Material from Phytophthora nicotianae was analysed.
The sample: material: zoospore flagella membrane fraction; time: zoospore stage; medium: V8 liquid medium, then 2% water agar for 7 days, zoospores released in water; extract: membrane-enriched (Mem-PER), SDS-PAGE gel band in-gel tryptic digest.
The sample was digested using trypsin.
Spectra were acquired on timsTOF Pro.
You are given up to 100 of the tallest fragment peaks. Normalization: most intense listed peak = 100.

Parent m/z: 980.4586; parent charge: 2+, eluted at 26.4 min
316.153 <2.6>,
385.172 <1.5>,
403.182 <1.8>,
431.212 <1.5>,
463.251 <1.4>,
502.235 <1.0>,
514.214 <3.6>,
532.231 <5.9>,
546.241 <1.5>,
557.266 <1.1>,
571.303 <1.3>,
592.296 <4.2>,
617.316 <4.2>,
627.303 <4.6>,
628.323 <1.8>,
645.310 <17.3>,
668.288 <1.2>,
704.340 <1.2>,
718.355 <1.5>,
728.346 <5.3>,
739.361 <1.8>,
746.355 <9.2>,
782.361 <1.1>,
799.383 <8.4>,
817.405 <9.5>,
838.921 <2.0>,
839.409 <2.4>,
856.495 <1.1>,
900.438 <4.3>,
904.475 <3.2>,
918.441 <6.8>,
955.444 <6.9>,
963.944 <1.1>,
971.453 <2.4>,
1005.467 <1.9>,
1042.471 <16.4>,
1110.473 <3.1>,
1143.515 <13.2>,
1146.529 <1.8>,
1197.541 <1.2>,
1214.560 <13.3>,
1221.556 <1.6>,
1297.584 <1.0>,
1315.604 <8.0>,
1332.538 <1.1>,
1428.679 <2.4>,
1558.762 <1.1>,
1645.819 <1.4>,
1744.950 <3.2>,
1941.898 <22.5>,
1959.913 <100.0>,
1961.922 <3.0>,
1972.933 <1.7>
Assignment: TDVSEITATSDTFETNTK
Match confidence: 99%
Modified residues: none
Elemental formula: C81H130N20O36
Explained intensity: 81%
Bonds covered: 11 of 17
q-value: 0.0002
Specificity: one end was not made by the enzyme
Residues the ladder does not order: T1-V3, D11-T12, T15-K18
Identified fragments:
| m/z | ion |
|---|---|
| 316.153 | b(3) |
| 385.172 | b(4)-H2O |
| 403.182 | b(4) |
| 431.212 | int(SEIT) |
| 463.251 | y(4) |
| 514.214 | b(5)-H2O |
| 532.231 | b(5) |
| 592.296 | y(5) |
| 617.316 | a(6) |
| 627.303 | b(6)-H2O |
| 645.310 | b(6) |
| 728.346 | b(7)-H2O |
| 739.361 | y(6) |
| 746.355 | b(7) |
| 799.383 | b(8)-H2O |
| 817.405 | b(8) |
| 900.438 | b(9)-H2O |
| 918.441 | b(9) |
| 955.444 | y(8) |
| 971.453 | p-H2O 2+ |
| 1005.467 | b(10) |
| 1042.471 | y(9) |
| 1143.515 | y(10) |
| 1197.541 | y(11)-NH3 |
| 1214.560 | y(11) |
| 1221.556 | b(12) |
| 1297.584 | y(12)-H2O |
| 1315.604 | y(12) |
| 1428.679 | y(13) |
| 1959.913 | p |